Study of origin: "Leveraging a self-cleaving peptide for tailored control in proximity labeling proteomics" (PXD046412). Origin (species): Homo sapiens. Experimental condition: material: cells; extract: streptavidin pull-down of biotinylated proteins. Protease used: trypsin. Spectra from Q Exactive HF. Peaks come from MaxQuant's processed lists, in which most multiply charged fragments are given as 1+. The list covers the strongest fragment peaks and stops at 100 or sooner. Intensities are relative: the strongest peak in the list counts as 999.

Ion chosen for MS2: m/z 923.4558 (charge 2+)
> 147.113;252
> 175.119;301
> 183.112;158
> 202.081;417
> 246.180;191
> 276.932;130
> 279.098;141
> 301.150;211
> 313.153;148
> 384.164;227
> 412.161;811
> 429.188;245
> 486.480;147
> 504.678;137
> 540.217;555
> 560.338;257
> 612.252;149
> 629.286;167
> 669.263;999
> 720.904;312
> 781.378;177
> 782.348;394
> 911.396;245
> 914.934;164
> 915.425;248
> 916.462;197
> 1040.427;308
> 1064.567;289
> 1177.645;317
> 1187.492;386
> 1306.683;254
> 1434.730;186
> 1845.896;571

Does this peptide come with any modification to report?
Yes. What should be reported: cyclisation to pyroglutamate on the N-terminus.

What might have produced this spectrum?
[Gln->pyro-Glu]-QYHQEIEEFVSNLVK
Chance of being right: 0.99

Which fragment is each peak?
mz,ion
669.263,b5
412.161,b3
1845.896,precursor
540.217,b4
202.081,internal-SN
782.348,b6
1187.492,b9
1177.645,y10
1040.427,b8
1064.567,y9
560.338,y5
1306.683,y11
147.113,y1
911.396,b7
429.188,internal-YHQ
384.164,a3
301.150,internal-VSN
246.180,y2
1434.730,y12
914.934,precursor-NH3²⁺

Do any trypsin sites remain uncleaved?
No site was missed.

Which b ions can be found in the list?
b3, b4, b5, b6, b7, b8 and b9.

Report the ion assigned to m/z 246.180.
Assignment for m/z 246.180: y2, i.e. the last 2 residues (VK), charge 1+.